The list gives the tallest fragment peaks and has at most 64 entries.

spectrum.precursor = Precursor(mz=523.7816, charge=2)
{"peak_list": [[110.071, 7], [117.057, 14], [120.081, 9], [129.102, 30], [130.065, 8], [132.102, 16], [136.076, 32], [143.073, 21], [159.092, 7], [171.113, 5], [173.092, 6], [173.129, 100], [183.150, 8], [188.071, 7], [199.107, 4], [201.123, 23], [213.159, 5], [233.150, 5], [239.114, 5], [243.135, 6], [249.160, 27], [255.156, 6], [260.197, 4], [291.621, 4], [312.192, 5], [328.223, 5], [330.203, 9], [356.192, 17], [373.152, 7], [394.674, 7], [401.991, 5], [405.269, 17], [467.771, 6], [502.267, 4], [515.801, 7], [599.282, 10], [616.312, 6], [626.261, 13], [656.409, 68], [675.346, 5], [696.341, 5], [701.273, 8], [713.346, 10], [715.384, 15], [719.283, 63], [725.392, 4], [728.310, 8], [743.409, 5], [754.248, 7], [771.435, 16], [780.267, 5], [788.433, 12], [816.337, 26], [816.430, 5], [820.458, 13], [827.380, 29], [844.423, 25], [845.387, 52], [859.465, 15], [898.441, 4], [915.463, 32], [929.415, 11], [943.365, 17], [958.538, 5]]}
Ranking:
- KLMENVEAL (90%)
Elemental formula: C45H79N11O15S; Calculated monoisotopic mass: 1045.5478 Da; Error: +0.8 ppm; Intensity explained: 12%; Protein's organism: Homo sapiens; Measured neutral mass: 1045.549 Da; Order not fixed by the main ion series: K1-E4
What each peak is: y1 at 132.102, b4 at 502.267, b5 at 616.312, b6 at 715.384, b7 at 844.423, b8 at 915.463, b5-NH3 at 599.282, b8-NH3 at 898.441, a7 at 816.430

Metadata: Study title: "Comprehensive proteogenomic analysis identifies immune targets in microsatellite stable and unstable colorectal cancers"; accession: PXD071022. Species: Homo sapiens. Conditions of this sample: material: primary tumor tissue (colon); clinical group: colorectal adenocarcinoma; extract: HLA class I peptides (W6/32 immunoprecipitation). No protease digestion was performed before the peptides were measured. Instrument for these spectra: Orbitrap Ascend.